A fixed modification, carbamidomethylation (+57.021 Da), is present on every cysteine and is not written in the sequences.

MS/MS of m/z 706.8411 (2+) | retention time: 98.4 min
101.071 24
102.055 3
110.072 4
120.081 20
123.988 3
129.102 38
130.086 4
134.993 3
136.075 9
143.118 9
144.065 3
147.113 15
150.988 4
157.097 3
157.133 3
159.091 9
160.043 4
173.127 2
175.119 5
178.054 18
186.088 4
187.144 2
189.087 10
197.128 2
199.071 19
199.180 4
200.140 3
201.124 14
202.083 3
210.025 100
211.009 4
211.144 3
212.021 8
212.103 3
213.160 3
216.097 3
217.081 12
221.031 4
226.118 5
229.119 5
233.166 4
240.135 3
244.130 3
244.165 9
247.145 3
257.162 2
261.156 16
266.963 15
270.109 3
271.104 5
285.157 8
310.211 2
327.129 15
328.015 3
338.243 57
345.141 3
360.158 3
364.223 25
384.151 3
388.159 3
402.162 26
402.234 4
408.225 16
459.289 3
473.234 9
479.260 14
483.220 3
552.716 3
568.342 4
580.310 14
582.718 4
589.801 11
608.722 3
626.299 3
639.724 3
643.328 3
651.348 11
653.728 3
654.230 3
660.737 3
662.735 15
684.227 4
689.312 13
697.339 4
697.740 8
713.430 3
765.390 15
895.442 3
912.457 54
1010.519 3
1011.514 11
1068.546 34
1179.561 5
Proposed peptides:
* DTQGVFNATAFNK (confidence 99%)
Mass error: -3.9 ppm | Intensity explained: 44% | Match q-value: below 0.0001 | Precursor neutral mass: 1411.668 Da | Stretches of unproven order: D1-T2
Fragment annotation:
  101.071 Q immonium
  120.081 F immonium
  129.102 y1-H2O
  130.086 y1-NH3
  147.113 y1
  189.087 a2
  199.071 b2-H2O
  217.081 b2
  244.130 y2-NH3
  261.156 y2
  285.157 int(QGV)
  327.129 b3-H2O
  345.141 b3
  384.151 b4-H2O
  402.162 b4
  408.225 y3
  479.260 y4
  483.220 b5-H2O
  580.310 y5
  589.801 y11-H2O(2+)
  651.348 y6
  765.390 y7
  895.442 y8-NH3
  912.457 y8
  1068.546 y10

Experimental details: Sample organism: Drosophila melanogaster. Experimental condition: material: whole larvae lysate; extract: anti-Myc immunoprecipitation. Protein cleavage by trypsin. The instrument was Q Exactive.